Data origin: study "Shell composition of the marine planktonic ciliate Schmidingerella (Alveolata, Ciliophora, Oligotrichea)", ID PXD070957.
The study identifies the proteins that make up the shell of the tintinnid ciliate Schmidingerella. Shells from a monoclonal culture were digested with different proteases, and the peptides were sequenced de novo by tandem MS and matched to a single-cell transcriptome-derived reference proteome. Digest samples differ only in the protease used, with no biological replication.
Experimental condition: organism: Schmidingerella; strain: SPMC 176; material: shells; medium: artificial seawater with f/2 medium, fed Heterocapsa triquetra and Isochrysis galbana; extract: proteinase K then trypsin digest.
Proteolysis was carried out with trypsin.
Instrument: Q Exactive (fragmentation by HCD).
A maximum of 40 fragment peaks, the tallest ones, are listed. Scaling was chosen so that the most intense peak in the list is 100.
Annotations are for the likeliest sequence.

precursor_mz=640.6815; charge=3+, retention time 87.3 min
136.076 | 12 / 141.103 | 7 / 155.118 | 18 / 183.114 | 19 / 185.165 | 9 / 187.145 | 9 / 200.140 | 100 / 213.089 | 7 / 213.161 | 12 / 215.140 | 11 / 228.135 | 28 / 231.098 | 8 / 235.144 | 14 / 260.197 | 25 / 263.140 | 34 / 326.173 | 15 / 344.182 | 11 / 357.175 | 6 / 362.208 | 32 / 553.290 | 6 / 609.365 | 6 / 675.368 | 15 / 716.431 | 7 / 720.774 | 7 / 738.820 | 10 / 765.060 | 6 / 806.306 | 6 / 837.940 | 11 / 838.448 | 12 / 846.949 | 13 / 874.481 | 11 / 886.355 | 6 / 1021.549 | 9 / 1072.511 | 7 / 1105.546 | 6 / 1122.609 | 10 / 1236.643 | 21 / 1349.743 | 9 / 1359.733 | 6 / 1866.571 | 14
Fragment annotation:
| m/z | ion |
|---|---|
| 260.20 | y2 |
| 609.37 | y5 |
| 874.48 | y7 |
| 1021.55 | y8 |
| 1122.61 | y9 |
| 1236.64 | y10 |
| 1349.74 | y11 |
| 675.37 | y11^2 |
| 846.95 | y14^2 |
| 228.14 | b2 |
| 357.18 | b3 |
| 215.14 | y4-NH3^2 |
| 837.94 | y14-H2O^2 |
| 838.45 | y14-NH3^2 |
| 553.29 | b5-H2O |
| 200.14 | a2 |
| 213.09 | ET-H2O internal |
| 231.10 | ET internal |
| 326.17 | IET-H2O internal |
| 344.18 | IET internal |
| 136.08 | immonium Y |
Sequence: NIETIINTFHQYSVKL 0.99
Modifications: none | Monoisotopic mass: 1919.0153 Da | Intensity explained: 60% | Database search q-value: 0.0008 | Cleavage: one end was not made by the enzyme | Order not fixed by the main ion series: N1-I2, T4-I5, H10-Q11, Y12-V14, K15-L16